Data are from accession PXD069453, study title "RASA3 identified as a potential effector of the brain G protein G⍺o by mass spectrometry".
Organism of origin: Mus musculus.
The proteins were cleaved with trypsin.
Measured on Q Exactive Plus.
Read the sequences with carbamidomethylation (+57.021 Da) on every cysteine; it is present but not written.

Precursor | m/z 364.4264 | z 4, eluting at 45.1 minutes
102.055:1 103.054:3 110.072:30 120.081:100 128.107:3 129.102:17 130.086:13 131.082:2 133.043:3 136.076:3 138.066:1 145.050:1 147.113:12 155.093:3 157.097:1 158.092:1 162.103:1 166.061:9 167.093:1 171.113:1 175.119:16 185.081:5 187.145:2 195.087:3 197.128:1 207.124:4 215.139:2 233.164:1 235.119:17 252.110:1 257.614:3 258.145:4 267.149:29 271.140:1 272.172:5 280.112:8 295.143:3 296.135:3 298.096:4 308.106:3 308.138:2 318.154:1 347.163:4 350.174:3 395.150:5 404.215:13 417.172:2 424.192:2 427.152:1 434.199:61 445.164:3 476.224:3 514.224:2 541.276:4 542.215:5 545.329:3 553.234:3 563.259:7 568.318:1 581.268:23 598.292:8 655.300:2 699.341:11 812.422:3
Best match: TPHCFLTGHGAEK [0.99]
Mods: only the fixed ones
Formula: C63H95N19O19S
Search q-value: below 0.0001
Observed mass: 1453.676 Da
Order taken from the database: T1-F5, G10-E12
Interpreted peaks:
102.055 1 Imm-E
103.054 3 none
110.072 30 Imm-H
120.081 100 Imm-F
128.107 3 none
129.102 17 y1-H2O+
130.086 13 y1-NH3+
131.082 2 none
133.043 3 Imm-C(cam)
136.076 3 none
138.066 1 none
145.050 1 none
147.113 12 y1+
155.093 3 none
157.097 1 none
158.092 1 none
162.103 1 none
166.061 9 none
167.093 1 internal GH-CO
171.113 1 a2+
175.119 16 none
185.081 5 none
187.145 2 internal LT-CO
195.087 3 internal GH
197.128 1 internal LT-H2O
207.124 4 internal PH-CO
215.139 2 internal LT
233.164 1 none
235.119 17 internal PH
252.110 1 internal GHG
257.614 3 none
258.145 4 y2-H2O+
267.149 29 none
271.140 1 y5++
272.172 5 none
280.112 8 internal CF-CO
295.143 3 none
296.135 3 internal TGH
298.096 4 internal HC
308.106 3 internal CF
308.138 2 none
318.154 1 b3-H2O+
347.163 4 none
350.174 3 y7++
395.150 5 internal PHC
404.215 13 y4+
417.172 2 none
424.192 2 none
427.152 1 none
434.199 61 none
445.164 3 internal HCF
476.224 3 none
514.224 2 none
541.276 4 y5+
542.215 5 internal PHCF
545.329 3 none
553.234 3 none
563.259 7 none
568.318 1 none
581.268 23 y6-NH3+
598.292 8 y6+
655.300 2 internal PHCFL
699.341 11 y7+
812.422 3 y8+